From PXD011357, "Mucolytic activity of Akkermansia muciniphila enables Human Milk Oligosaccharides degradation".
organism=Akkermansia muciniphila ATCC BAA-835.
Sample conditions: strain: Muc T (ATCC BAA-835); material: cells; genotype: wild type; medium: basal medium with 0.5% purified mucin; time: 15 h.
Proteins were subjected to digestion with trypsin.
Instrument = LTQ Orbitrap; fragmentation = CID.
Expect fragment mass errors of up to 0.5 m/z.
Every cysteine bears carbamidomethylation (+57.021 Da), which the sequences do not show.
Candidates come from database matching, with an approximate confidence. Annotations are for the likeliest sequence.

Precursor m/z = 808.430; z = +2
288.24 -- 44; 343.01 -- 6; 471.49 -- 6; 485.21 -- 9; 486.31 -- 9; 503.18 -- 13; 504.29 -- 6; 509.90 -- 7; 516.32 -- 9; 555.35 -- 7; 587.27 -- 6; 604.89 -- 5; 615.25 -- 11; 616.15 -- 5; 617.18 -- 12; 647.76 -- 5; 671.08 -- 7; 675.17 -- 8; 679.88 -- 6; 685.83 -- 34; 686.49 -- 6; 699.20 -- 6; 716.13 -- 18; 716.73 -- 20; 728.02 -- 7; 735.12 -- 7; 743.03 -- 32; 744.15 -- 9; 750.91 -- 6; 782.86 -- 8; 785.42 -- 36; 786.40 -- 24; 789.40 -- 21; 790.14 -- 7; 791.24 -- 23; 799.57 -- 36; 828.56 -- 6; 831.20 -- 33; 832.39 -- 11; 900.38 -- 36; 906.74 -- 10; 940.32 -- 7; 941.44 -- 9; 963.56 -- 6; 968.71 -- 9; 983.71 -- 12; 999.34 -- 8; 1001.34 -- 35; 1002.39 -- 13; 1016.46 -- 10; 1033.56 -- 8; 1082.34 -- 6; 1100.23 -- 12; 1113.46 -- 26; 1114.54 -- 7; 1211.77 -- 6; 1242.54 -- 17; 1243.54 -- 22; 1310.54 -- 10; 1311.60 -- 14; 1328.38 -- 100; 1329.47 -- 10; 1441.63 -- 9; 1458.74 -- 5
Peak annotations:
288.24: y2+
516.32: y4+
615.25: y5+
785.42: y7+
900.38: y8+
999.34: y9+
1113.46: y10+
1242.54: y11+
685.83: y12++
743.03: y13++
503.18: b4+
617.18: b5+
716.13: b6+
831.20: b7+
1001.34: b9+
1328.38: b12+
1441.63: b13+
485.21: b4-H2O+
699.20: b6-NH3+
1082.34: b10-H2O+
1310.54: b12-H2O+
799.57: precursor-H2O++
504.29: b4+ 13C
616.15: y5+ 13C
832.39: b7+ 13C
1002.39: b9+ 13C
1114.54: y10+ 13C
1329.47: b12+ 13C
Rank 1: MNKENVDGLVIDLR, 0.99
Calculated monoisotopic mass: 1614.8399 Da
Matched intensity: 63%
Backbone bonds with an ion: 11 of 13
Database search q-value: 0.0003
Protein: Carboxyl-terminal protease (Amuc_1631, B2UM07)
Location: 414-427
Measured neutral mass: 1614.845 Da
Residues the ladder does not order: G8-L9, I11-D12